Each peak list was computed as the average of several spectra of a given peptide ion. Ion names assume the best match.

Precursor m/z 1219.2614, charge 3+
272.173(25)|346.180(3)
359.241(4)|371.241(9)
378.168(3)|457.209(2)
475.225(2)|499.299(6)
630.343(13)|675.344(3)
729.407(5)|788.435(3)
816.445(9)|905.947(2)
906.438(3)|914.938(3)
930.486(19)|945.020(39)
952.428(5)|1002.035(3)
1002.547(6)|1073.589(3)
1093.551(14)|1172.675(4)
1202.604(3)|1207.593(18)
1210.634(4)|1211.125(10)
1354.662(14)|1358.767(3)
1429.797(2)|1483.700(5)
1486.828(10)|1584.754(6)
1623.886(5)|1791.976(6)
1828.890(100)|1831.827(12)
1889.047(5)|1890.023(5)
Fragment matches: b9+ = 952.428, b24-NH3++ = 1202.604, b24++ = 1211.125
Best candidate: ANYSNPPAHGASVVATILSN[Deamidated]DALRAIWEQELTDM
ID confidence: low, 45%
Could also be: ANYSN[Deamidated]PPAHGASVVATILSNDALRAIWEQELTDM [very low, 5%]; AN[Deamidated]YSNPPAHGASVVATILSNDALRAIWEQELTDM [very low, 5%]; none of these [low, 45%]
Localization is not certain.

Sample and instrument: Source species: Escherichia coli. The peptide ions were fragmented by HCD.